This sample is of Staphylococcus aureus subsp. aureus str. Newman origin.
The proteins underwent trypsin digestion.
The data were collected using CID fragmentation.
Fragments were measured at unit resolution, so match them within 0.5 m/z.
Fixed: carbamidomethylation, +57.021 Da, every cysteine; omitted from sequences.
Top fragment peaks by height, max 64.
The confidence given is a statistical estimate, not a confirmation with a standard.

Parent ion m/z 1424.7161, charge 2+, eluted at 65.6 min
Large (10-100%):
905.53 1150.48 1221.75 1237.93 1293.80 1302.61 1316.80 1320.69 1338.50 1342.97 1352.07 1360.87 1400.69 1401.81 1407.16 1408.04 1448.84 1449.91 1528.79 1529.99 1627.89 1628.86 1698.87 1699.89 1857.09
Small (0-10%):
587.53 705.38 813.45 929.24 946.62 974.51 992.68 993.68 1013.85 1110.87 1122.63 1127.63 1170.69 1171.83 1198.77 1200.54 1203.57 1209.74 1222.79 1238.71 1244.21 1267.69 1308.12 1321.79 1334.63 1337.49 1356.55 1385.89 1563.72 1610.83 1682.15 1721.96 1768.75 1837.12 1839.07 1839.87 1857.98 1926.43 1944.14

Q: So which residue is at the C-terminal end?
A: Lysine, K.

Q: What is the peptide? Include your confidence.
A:
#1 SETIRPELSNASDKVASASSLSQDEVK (very high)

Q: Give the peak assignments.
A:
  587.53 b5
  705.38 y6
  813.45 b7
  905.53 y8
  974.51 y9-H2O
  992.68 y9
  1122.63 y22-H2O^2
  1127.63 b10
  1150.48 y11
  1170.69 a11
  1198.77 b11
  1203.57 y12-H2O
  1209.74 y23^2
  1221.75 y12
  1222.79 y12 iso1
  1237.93 b24^2
  1267.69 b12-H2O
  1302.61 b25^2 or y13-H2O
  1316.80 y25^2
  1320.69 y13
  1321.79 y13 iso1
  1400.69 b13
  1401.81 b13 iso1
  1448.84 y14
  1449.91 y14 iso1
  1528.79 b14
  1529.99 b14 iso1
  1563.72 y15
  1610.83 b15-NH3
  1627.89 b15
  1698.87 b16
  1699.89 b16 iso1
  1721.96 y17
  1839.07 b18-H2O
  1857.09 b18
  1857.98 b18 iso1
  1944.14 b19

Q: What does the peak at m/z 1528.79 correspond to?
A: m/z 1528.79 is b14: the first 14 residues (SETIRPELSNASDK), charge 1+.

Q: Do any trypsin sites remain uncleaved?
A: 1, located after K14.

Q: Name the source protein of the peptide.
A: HTH-type transcriptional regulator MgrA (mgrA, P0C1S0), residues 102 to 128.

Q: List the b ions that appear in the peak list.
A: b5, b7, b10, b11, b13, b14, b15, b16, b18, b19 and b24.